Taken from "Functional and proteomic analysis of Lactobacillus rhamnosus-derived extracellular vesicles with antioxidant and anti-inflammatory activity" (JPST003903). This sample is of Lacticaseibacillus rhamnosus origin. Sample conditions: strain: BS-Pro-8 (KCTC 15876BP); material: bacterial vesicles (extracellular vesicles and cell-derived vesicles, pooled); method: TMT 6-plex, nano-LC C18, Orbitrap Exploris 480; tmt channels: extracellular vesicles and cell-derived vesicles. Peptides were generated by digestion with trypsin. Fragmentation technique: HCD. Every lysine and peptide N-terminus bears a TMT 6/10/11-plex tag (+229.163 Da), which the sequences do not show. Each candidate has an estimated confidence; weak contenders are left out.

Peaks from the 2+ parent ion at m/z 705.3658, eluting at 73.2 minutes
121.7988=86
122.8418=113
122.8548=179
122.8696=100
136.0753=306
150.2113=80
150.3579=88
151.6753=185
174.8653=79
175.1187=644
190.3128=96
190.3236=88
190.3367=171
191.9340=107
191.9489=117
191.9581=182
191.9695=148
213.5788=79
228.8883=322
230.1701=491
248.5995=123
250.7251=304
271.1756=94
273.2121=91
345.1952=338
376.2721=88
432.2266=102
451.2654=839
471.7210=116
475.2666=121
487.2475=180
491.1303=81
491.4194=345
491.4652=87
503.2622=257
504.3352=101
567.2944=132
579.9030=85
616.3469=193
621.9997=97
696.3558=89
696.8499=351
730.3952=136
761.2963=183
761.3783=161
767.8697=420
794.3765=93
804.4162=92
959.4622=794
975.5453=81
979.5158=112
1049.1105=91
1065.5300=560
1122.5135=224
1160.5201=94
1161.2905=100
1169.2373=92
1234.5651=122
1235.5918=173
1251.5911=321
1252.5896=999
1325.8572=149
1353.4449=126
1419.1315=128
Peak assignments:
175.1187 y1 +R
451.2654 y3 +YL
794.3765 y6 +NND
1065.5300 y9 +SAL
345.1952 b1 +D
432.2266 b2 +S
503.2622 b3 +A
616.3469 b4 +L
730.3952 b5 +N
959.4622 b7 +ND
1122.5135 b8 +Y
1235.5918 b9 +L
271.1756 y2-NH3
475.2666 a3
696.3558 precursor-H2O++
696.8499 precursor-NH3++
136.0753 imm(Y)
230.1701 intact tag
Putative peptide: DSALNNDYLR, 99%
Modified residues: only the fixed ones; Molecular formula: C57[13C]4H97N16[15N]O21; Bonds covered: 8 of 9; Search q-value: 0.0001